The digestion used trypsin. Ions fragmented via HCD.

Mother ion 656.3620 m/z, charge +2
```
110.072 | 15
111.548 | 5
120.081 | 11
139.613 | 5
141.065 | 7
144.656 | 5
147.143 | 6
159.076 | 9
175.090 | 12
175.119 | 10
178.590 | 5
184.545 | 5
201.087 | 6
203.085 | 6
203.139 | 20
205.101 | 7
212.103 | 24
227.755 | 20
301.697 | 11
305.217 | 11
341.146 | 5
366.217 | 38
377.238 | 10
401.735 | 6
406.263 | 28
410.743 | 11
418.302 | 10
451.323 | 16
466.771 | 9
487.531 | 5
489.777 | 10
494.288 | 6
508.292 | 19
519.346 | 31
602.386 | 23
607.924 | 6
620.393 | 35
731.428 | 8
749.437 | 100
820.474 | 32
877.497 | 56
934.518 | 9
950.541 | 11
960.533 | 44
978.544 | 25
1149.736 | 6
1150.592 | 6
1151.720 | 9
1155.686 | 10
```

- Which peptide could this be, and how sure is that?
  - (tmtpro)-TLTEAGTMAL (prob. 99%)

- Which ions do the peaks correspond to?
  141.065: int(GT-H2O) | 159.076: int(GT) | 175.090: int(MA-CO) | 201.087: int(EA) | 203.085: int(MA) | 203.139: y2 | 305.217: cleaved tag | 406.263: b1 | 519.346: b2 | 602.386: b3-H2O | 620.393: b3 | 731.428: b4-H2O | 749.437: b4 | 820.474: b5 | 877.497: b6 | 960.533: b7-H2O | 978.544: b7

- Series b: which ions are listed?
  b1, b2, b3, b4, b5, b6 and b7.

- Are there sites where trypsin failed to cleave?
  Missed sites: 0.

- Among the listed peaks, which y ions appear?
  y2.